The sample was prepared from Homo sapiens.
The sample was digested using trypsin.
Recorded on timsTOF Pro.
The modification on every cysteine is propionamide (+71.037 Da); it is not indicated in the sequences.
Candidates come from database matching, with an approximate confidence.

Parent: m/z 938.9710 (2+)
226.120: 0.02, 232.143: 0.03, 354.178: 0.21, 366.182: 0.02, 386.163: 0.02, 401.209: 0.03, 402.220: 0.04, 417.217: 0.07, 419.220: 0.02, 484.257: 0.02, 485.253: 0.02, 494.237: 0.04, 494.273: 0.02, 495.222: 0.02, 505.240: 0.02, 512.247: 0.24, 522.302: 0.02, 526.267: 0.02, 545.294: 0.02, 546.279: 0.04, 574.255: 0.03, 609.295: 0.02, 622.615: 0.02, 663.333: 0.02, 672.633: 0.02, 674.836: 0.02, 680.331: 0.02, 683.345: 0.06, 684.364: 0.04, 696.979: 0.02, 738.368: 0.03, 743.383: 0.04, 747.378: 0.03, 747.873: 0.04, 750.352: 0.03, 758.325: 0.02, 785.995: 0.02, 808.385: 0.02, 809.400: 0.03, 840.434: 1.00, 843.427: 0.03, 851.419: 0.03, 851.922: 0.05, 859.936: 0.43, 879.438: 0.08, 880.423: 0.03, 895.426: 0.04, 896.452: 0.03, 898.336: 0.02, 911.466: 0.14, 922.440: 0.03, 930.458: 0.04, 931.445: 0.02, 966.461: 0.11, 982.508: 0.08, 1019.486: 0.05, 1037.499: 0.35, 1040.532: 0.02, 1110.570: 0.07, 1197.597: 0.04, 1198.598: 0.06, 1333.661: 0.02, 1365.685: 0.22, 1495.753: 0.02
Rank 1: SAPQQPASQAAPPTQGQGR (99%)
Calculated monoisotopic mass: 1875.9187 Da; Precursor error: +4.6 ppm; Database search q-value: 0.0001; Protein match: Synapsin-1 (SYN1, P17600); Location: 513-531; Taxon: Homo sapiens; Neutral mass: 1875.927 Da; Cleavage: one end was not made by the enzyme; Residues the ladder does not order: S1-A2, P3-Q4, P13-Q15, G16-Q17, G18-R19
Ions assigned: 226.120 (int(PQ)), 232.143 (y2), 354.178 (int(PQQ)), 366.182 (b4-H2O), 417.217 (y4), 494.237 (b5-H2O), 495.222 (b5-NH3), 512.247 (b5), 609.295 (b6), 674.836 (y14-NH3^2), 680.331 (b7), 683.345 (y14^2), 738.368 (y15-H2O^2), 743.383 (y7), 747.378 (y15^2), 750.352 (b8-NH3), 840.434 (y8), 851.419 (y17-NH3^2), 851.922 (y17-NH3^2 M+1), 859.936 (y17^2), 895.426 (b9), 911.466 (y9), 930.458 (prec-NH3^2), 966.461 (b10), 982.508 (y10), 1019.486 (b11-H2O), 1037.499 (b11), 1110.570 (y11), 1197.597 (y12), 1198.598 (y12 M+1), 1365.685 (y14)